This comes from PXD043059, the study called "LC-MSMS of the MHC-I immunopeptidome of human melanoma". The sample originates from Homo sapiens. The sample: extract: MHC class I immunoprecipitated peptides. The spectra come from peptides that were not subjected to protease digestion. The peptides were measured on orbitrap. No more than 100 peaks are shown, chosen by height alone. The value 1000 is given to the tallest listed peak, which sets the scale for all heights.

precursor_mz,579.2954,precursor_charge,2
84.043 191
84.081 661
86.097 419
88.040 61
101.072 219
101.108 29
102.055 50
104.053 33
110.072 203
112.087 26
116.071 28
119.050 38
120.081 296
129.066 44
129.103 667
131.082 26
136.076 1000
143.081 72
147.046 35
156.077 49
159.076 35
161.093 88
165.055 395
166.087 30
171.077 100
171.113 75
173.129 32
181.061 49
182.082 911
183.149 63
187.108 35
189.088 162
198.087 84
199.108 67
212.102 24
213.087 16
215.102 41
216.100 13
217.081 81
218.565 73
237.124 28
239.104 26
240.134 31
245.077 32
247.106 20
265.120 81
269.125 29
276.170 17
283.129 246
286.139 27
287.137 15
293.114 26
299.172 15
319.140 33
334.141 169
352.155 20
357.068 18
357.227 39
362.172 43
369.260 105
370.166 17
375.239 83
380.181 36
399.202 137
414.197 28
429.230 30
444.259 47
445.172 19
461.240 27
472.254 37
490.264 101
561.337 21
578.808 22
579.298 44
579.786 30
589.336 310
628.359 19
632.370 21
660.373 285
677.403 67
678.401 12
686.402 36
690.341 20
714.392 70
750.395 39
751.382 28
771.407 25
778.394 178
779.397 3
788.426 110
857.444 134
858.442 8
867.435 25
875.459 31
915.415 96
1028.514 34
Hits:
  KFVDVAQSTY (prob. 0.99)
Modifications: none
Calculated mass: 1156.5764 Da
Precursor error: -0.2 ppm
Cleavages seen: 8 of 9
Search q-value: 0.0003
Measured neutral mass: 1156.576 Da
Stretches of unproven order: K1-F2
Peak labels: 84.043 immonium Q-NH3, 84.081 immonium K-NH3, 88.040 immonium D, 101.072 immonium Q, 101.108 a1+, 120.081 immonium F, 136.076 immonium Y, 182.082 y1+, 265.120 y2-H2O+, 269.125 internal AQS-H2O, 276.170 b2+, 283.129 y2+, 286.139 internal DVA, 287.137 internal AQS, 299.172 internal VAQ, 352.155 y3-H2O+, 357.227 b3-H2O+, 362.172 internal FVD, 370.166 y3+, 375.239 b3+, 414.197 internal DVAQ, 429.230 b8-H2O++, 461.240 internal FVDV, 472.254 b4-H2O+, 490.264 b4+, 561.337 a5+, 579.298 parent++, 589.336 b5+, 660.373 b6+, 771.407 b7-NH3+, 788.426 b7+, 857.444 b8-H2O+, 858.442 b8-H2O+ isotope, 875.459 b8+